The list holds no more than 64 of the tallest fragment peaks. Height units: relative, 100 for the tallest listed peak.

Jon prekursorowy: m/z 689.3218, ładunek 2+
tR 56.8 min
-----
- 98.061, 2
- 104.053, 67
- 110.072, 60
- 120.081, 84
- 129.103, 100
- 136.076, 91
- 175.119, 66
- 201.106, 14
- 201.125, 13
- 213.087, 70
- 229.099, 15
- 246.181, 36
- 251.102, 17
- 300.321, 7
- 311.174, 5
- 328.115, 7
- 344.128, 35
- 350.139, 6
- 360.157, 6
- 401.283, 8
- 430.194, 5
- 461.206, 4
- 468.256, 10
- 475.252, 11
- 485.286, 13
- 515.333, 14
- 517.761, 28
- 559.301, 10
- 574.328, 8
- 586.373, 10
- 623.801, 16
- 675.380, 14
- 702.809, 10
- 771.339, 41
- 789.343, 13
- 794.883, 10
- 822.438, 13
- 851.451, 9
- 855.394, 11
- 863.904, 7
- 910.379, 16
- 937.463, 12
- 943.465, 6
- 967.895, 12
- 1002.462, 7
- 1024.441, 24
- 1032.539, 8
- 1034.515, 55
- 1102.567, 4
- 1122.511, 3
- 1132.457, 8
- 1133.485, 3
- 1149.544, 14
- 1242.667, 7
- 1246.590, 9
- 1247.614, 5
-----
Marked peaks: y2 (246.181), y4 (475.252), y7 (822.438), y8 (937.463), y9 (1034.515), y9^2 (517.761), y10 (1149.544), y11 (1246.590), y11^2 (623.801), b2 (229.099), b3 (344.128), b10 (1132.457), y1-H2O (129.103), a2 (201.106), internal DPD (328.115), internal PDF (360.157), internal TVND (430.194), internal PDFT (461.206), imm M (104.053), imm F (120.081)
Candidates:
* MPDPDFTVNDVK [0.99]
Molecular formula: C60H92N14O21S; Mass error: +0.6 ppm; Backbone bonds with an ion: 7 of 11; Protein match: Lysine-specific demethylase 2A (Kdm2a, P59997); Residues: 88-99; Protein's organism: Mus musculus; Order not shown by the fragments: F6-V8, N9-D10, V11-K12

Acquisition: The sample under study is from Mus musculus. Conditions of this sample: material: nuclear extract; extract: GFP-trap immunoprecipitate. Enzyme: trypsin. Recorded with HCD fragmentation (instrument: Q Exactive HF-X).